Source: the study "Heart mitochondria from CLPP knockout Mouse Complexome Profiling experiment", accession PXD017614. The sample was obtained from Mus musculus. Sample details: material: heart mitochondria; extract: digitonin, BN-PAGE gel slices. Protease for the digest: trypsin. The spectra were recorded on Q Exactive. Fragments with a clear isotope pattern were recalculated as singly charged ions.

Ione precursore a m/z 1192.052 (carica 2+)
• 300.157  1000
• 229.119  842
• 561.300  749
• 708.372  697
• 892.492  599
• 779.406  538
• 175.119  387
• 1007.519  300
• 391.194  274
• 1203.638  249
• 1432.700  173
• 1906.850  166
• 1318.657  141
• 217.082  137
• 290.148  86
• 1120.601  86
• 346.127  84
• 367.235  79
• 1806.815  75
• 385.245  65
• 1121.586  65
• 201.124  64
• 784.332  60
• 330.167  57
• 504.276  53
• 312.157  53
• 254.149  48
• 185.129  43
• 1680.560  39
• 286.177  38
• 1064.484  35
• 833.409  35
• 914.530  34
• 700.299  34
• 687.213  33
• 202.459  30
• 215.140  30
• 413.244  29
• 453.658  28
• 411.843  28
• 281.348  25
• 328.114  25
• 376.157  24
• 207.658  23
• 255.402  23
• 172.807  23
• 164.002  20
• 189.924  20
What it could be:
#1 LDAITDEENDM[Oxidation]LDLAFGLTDR (confident)
Calculated monoisotopic mass: 2382.0897 Da; Bonds covered: 13 of 20; Protein: Adrenodoxin, mitochondrial (Fdx1, P46656); Protein's organism: Mus musculus; Order not shown by the fragments: L1-D2, T5-M11
Peaks accounted for: 300.157 -> b3, 229.119 -> b2, 561.300 -> y5, 708.372 -> y6, 892.492 -> y8, 779.406 -> y7, 175.119 -> y1, 1007.519 -> y9, 391.194 -> y3, 1203.638 -> y11-CH4SO, 217.082 -> internal-TD, 290.148 -> y2, 1120.601 -> y10, 346.127 -> internal-TDE, 385.245 -> a4, 201.124 -> a2, 330.167 -> internal-ITD, 504.276 -> y4, 312.157 -> internal-ITD-H2O, 185.129 -> internal-AI, 286.177 -> internal-AIT, 215.140 -> internal-IT, 413.244 -> b4, 328.114 -> internal-TDE-H2O, 376.157 -> internal-DM[Oxidation]L